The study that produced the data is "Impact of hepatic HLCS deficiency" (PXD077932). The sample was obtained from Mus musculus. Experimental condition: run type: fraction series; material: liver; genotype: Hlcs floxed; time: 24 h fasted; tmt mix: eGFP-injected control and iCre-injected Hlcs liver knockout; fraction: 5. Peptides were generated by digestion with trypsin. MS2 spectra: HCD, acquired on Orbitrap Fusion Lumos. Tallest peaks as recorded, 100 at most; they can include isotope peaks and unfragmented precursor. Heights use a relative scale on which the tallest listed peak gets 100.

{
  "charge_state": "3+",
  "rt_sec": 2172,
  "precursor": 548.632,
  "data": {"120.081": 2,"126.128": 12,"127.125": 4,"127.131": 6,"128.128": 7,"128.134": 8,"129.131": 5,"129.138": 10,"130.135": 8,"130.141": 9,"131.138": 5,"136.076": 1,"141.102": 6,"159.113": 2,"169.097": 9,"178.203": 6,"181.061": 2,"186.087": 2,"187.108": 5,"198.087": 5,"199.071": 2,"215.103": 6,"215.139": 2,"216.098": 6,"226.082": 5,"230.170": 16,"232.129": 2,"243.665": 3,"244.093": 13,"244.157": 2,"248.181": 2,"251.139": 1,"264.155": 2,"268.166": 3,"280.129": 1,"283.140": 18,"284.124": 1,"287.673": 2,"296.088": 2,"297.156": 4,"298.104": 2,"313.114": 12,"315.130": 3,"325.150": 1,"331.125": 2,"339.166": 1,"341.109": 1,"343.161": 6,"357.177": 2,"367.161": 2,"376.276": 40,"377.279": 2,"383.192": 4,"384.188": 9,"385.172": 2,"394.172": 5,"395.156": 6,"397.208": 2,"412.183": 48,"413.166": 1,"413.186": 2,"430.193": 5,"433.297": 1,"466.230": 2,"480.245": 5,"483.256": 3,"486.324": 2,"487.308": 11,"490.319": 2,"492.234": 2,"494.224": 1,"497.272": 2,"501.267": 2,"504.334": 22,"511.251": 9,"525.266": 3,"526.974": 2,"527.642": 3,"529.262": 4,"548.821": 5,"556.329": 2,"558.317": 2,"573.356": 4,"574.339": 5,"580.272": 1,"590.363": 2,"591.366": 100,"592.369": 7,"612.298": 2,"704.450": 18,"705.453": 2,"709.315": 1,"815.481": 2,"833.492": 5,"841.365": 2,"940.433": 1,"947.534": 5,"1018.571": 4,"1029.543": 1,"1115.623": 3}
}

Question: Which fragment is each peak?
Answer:
126.128	reporter ion
127.125	reporter ion
127.131	reporter ion
128.128	reporter ion
128.134	reporter ion
129.131	reporter ion
129.138	reporter ion
130.135	reporter ion
130.141	reporter ion
131.138	reporter ion
141.102	int(PA-28)
169.097	int(PA)
186.087	int(AN)
187.108	a2
198.087	int(QS-18)
215.103	b2
216.098	int(QS)
230.170	cleaved tag
244.093	int(DQ)
244.157	y2-17^2
268.166	int(VPA)
283.140	int(PAN)
287.673	y3-17^2
313.114	int(DQS-18)
315.130	int(ANE)
325.150	b3-18
331.125	int(DQS)
339.166	int(NEI-18)
343.161	b3
357.177	int(NEI)
376.276	y1
377.279	y1 iso1
412.183	b4-18
413.166	b4-17
413.186	b4-18 iso1
430.193	b4
486.324	y2-18
487.308	y2-17
501.267	a5
504.334	y2
511.251	b5-18
525.266	int(PANEI)
529.262	b5
558.317	y8^2
573.356	y3-18
574.339	y3-17
591.366	y3
592.369	y3 iso1
612.298	int(PANEIS)
704.450	y4
705.453	y4 iso1
815.481	y5-18
833.492	y5
940.433	b9
947.534	y6
1018.571	y7
1115.623	y8

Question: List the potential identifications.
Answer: VDQSVPANEISQK(+229.16) (very strong, 99%)